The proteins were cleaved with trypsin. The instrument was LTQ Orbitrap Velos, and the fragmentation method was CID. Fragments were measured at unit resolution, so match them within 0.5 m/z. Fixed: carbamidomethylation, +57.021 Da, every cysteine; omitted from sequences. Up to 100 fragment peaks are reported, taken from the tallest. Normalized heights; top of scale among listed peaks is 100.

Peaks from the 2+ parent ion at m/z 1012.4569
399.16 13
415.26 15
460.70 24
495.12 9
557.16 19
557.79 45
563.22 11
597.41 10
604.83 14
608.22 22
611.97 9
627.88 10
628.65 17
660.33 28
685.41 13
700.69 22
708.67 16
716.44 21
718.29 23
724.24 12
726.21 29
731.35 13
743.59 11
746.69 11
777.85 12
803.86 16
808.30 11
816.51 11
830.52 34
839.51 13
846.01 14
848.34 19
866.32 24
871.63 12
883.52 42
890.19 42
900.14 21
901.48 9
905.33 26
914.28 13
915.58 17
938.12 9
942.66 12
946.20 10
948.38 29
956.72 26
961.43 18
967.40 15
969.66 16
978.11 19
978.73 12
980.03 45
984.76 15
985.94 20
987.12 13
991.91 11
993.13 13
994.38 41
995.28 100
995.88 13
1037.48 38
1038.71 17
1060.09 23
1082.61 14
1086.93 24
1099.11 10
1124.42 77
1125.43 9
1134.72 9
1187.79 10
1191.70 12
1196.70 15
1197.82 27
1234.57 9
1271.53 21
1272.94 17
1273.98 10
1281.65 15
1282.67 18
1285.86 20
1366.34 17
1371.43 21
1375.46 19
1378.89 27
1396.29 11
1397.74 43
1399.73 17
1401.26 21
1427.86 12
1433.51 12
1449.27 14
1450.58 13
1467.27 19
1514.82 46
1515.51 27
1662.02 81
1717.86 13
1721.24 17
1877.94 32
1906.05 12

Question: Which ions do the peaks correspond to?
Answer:
y6: 628.65
y7: 743.59
y8: 890.19
y9: 1037.48
y10: 1124.42
y11: 1271.53
y13: 1514.82
y14: 1662.02
y15(2+): 905.33
b9: 1134.72
b10: 1281.65
b16: 1877.94
b7-NH3: 883.52
y10 isotope: 1125.43

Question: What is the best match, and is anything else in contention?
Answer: TNFFNEFSFFDAPDPTK - 0.99